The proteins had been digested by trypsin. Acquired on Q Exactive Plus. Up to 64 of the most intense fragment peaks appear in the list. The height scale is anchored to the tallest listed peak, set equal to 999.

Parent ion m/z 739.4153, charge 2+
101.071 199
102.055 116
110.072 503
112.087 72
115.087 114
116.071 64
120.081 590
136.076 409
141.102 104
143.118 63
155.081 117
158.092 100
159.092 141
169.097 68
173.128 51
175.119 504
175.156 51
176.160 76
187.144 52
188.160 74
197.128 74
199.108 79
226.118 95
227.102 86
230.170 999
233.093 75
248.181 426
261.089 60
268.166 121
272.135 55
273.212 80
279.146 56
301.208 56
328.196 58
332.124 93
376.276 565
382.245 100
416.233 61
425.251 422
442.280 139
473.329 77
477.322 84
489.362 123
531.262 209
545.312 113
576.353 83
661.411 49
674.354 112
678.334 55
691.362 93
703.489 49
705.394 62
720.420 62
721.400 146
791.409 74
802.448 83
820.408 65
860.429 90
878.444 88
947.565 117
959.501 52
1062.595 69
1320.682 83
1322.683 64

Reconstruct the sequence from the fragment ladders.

With m/z 739.4153 and charge 2+, the precursor has a neutral mass of 1476.816 Da.

In the y series, reading runs from the C-terminus and begins at water plus a proton (19.018):
y1 175.119: +156.101 = R
y? 947.565: +772.446 = a gap of unknown composition
y? 1062.595: +115.030 = D
Gap between the last y ion and the whole peptide (MH+): 415.23 = a mass that would fit W, or A + D, or E + G, after taking off the terminal +229.16

b ladder, starting at 1.007 for a proton, read from the N-terminus:
b1 301.208: +300.201 = A with the terminal +229.16
b2 416.233: +115.025 = D
b3 531.262: +115.029 = D
b4 678.334: +147.072 = F
b5 791.409: +113.075 = L/I
b6 878.444: +87.035 = S

The complement of y 175.119 lies 425.27 from b 878.444: a gap of unknown composition

So far the sequence reads (+229.16)-ADDFLS{425.27}R, with masses in place of the unread parts. Leu and Ile weigh the same, so both are written L.

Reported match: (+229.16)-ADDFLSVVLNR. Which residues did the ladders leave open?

425.27 = VVLN (calculated 425.264)
Its calculated mass is 1476.814 Da, and the precursor gives 1476.816.

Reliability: very strong, 99%
Peak annotations: 175.119 -> y1, 947.565 -> y8, 1062.595 -> y9, 301.208 -> b1, 416.233 -> b2, 531.262 -> b3, 678.334 -> b4, 791.409 -> b5, 878.444 -> b6, 158.092 -> y1-NH3, 272.135 -> y2-NH3, 860.429 -> b6-H2O, 959.501 -> b7-H2O, 273.212 -> a1, 112.087 -> Imm-R-NH3, 120.081 -> Imm-F, 230.170 -> cleaved tag